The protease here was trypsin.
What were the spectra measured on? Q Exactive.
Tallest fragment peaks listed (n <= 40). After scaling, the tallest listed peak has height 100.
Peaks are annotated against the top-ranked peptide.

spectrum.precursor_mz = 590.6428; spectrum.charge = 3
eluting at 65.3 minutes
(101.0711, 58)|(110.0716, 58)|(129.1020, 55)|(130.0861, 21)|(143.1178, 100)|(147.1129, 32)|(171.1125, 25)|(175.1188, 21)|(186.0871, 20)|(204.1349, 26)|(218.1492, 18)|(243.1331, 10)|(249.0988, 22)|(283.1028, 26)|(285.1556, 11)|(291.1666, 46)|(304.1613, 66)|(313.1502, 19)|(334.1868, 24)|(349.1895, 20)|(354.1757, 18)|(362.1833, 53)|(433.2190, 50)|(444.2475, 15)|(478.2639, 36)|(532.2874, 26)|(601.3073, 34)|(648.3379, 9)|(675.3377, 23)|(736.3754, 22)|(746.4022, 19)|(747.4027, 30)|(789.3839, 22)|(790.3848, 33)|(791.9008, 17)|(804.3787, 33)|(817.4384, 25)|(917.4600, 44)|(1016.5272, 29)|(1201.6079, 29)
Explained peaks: none made
Top candidate: no confident match
Neutral mass: 1768.907 Da